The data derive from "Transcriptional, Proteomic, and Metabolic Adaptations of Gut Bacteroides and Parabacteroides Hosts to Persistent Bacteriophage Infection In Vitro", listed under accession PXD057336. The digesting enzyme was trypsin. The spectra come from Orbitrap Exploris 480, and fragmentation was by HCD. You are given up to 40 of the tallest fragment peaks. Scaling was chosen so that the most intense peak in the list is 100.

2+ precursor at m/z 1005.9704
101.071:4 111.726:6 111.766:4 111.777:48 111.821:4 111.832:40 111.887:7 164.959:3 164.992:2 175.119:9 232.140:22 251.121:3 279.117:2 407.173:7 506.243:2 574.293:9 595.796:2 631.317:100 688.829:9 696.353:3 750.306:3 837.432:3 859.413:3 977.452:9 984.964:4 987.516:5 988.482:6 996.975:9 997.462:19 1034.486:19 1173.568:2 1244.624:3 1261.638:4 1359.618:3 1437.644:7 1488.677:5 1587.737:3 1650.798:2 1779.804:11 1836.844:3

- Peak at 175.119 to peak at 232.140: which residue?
  Delta = 57.021; match: glycine (G) (residue mass 57.021).

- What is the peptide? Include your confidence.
  1. MFQVEDARPYAENVEGR, high, 99%

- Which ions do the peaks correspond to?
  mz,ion
631.32,y11++
232.14,y2
1034.49,y9
997.46,prec-NH3++
1779.80,b15
996.98,prec-H2O++
574.29,y5
175.12,y1
977.45,b8
688.83,y12++
407.17,b3
1437.64,b12
1488.68,y13-NH3
101.07,imm. Q
1261.64,y11
251.12,a2
750.31,b6
1587.74,y14-NH3
1359.62,y12-NH3
1836.84,b16
595.80,y10++
1173.57,y10-NH3
506.24,b4
279.12,b2

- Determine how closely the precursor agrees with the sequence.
  m/z (calc) = 1005.9705; error = -0.1 ppm.

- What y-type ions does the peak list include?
  y1, y2, y5, y9, y10, y11 and y12.

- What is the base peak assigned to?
  m/z 631.317 corresponds to y11++, i.e. the last 11 residues (ARPYAENVEGR), charge 2+.